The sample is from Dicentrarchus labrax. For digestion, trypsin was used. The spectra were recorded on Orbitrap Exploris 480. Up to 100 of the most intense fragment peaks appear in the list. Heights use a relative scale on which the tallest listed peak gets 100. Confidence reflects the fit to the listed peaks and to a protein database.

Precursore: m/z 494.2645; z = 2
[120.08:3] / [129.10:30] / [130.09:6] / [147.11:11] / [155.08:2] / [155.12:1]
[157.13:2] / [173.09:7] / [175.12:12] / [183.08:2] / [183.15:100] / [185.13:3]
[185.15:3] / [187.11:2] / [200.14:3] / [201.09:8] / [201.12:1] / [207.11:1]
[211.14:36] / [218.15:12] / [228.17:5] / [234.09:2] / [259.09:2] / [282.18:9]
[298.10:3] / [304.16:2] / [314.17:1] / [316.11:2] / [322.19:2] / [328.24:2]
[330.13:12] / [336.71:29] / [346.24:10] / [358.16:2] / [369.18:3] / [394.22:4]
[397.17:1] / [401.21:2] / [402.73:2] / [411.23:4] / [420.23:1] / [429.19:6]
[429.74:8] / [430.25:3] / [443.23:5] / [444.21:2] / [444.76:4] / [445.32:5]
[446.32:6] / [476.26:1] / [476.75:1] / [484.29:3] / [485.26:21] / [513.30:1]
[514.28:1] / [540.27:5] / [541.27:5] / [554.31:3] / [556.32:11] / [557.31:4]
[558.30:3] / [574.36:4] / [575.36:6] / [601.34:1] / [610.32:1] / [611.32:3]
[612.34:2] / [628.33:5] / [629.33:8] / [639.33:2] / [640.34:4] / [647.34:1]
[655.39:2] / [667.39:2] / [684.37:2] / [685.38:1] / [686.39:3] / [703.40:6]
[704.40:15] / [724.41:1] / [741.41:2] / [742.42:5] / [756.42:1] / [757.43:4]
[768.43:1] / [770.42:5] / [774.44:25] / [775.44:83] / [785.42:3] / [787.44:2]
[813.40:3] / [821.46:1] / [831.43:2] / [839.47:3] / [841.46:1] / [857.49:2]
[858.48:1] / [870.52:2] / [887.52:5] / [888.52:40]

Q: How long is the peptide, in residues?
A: Number of residues: 8.

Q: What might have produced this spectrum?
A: EADVLRER
Certainty: high, 95%

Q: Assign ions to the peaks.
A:
a2 173.09
y1 175.12
b2-H2O 183.08
b2 201.09
b3-H2O 298.10
y2 304.16
b3 316.11
y5^2 336.71
y6^2 394.22
b4-H2O 397.17
y7^2 429.74
parent-H2O^2 485.26
y4-NH3 556.32
y5-NH3 655.39
b6 684.37
y6-NH3 770.42
a7 785.42
y6 787.44
b7 813.40
y7-NH3 841.46
y7 858.48